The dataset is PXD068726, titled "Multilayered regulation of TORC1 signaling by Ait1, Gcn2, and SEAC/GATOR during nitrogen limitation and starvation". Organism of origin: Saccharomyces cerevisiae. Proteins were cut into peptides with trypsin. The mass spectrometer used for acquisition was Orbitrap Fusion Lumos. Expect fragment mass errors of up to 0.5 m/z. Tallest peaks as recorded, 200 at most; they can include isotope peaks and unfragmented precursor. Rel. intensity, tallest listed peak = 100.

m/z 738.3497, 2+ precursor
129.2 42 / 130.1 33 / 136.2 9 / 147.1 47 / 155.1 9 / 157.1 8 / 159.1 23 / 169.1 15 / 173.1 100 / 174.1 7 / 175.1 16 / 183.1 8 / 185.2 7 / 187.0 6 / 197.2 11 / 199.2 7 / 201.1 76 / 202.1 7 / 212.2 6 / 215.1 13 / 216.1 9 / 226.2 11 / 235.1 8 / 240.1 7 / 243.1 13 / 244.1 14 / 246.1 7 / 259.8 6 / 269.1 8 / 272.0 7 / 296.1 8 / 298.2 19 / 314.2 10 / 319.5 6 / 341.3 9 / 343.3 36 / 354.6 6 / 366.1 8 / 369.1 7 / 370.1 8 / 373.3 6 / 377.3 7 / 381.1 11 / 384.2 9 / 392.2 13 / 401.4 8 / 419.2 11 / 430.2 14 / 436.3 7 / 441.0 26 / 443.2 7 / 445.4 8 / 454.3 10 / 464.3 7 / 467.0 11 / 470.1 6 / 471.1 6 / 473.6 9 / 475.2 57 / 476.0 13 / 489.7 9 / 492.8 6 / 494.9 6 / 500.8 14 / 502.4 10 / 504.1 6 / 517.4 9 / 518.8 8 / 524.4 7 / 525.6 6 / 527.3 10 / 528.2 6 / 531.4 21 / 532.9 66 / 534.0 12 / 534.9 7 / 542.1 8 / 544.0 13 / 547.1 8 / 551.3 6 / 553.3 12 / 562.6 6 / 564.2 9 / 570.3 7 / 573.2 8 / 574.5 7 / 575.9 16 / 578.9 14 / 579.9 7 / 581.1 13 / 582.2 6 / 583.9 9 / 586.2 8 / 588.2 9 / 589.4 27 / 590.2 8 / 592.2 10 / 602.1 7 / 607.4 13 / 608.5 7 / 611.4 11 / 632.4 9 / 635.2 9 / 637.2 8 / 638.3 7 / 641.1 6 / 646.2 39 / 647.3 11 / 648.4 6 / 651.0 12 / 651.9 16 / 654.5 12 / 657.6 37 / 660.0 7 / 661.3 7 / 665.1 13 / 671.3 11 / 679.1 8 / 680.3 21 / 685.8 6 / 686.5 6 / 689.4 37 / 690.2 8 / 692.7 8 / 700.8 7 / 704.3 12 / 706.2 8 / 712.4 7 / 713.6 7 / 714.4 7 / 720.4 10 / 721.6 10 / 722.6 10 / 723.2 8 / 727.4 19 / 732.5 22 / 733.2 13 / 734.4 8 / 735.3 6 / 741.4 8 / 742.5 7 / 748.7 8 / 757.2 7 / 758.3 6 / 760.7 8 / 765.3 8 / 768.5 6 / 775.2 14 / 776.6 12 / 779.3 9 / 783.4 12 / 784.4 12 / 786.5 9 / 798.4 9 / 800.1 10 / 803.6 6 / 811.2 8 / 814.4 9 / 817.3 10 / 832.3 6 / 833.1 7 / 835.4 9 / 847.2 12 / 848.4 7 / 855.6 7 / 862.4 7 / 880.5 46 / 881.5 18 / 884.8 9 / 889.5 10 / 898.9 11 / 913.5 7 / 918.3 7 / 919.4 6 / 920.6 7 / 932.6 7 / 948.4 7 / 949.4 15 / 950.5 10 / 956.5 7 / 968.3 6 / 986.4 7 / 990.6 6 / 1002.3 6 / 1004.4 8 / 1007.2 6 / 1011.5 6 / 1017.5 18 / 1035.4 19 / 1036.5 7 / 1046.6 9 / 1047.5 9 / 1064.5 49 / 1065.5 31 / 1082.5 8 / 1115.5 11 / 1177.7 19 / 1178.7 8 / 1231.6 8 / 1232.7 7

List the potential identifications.
SLLDS(+79.97)PHDTSPVK (0.99)

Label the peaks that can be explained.
173.1: a2 | 201.1: b2 | 532.9: y10-H3PO4(2+) | 475.2: y9-H3PO4(2+) or b9-H3PO4(2+) | 1064.5: y10-H3PO4 | 147.1: y1 | 880.5: y8 | 129.2: y1-H2O | 646.2: y12-H3PO4(2+) or y6 | 689.4: p-H3PO4(2+) | 343.3: y3 | 1065.5: y10-H3PO4 iso1 | 732.5: b7-H3PO4 | 531.4: y5 | 1035.4: b10-H3PO4 | 1177.7: y11-H3PO4 | 881.5: y8 iso1 | 949.4: y9-H3PO4 | 430.2: y4 | 783.4: y7 | 1115.5: b10-H2O | 314.2: b3 | 950.5: y9-H3PO4 iso1 | 1231.6: b12-H3PO4 | 183.1: b2-H2O | 1178.7: y11-H3PO4 iso1 | 246.1: y2 | 948.4: b9-H3PO4 | 1232.7: b12-H3PO4 iso1 | 1036.5: b10-H3PO4 iso1

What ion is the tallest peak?
What appears at m/z 173.1 is a2, namely the first 2 residues (SL), charge 1+, minus CO.